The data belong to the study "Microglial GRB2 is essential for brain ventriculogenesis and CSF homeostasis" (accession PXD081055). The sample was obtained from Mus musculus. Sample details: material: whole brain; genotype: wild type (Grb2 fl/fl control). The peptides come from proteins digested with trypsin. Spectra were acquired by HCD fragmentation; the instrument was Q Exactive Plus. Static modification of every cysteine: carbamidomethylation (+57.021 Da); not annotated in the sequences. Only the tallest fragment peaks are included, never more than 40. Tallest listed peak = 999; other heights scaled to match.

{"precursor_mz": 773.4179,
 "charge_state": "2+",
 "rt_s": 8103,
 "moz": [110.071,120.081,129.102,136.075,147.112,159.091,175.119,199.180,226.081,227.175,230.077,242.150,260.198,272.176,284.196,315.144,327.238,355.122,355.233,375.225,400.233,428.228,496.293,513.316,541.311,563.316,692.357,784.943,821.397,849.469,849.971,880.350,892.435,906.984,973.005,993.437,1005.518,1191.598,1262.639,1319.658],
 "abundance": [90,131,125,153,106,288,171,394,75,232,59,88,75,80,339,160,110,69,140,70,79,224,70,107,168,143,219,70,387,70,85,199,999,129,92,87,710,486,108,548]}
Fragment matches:
* 175.119 = y1 +R
* 563.316 = y5
* 692.357 = y6 +E
* 821.397 = y7 +E
* 892.435 = y8 +A
* 1005.518 = y9 +L
* 1191.598 = y10 +W
* 1262.639 = y11 +A
* 1319.658 = y12 +G
* 227.175 = b2 +IL
* 284.196 = b3 +G
* 355.233 = b4 +A
* 541.311 = b5 +W
* 199.180 = a2
* 327.238 = a4
* 513.316 = a5
* 242.150 = internal LGA
* 315.144 = internal GAW
* 428.228 = internal LGAW
* 159.091 = imm. W
Proposed sequence: ILGAWLAEETSSLR - high, 99%
Mods: none; Theoretical neutral mass: 1544.8199 Da; Precursor error: +0.9 ppm; Intensity explained: 76%; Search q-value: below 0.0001; Protein: Neurochondrin (Ncdn, Q9Z0E0); Stretches of unproven order: T10-L13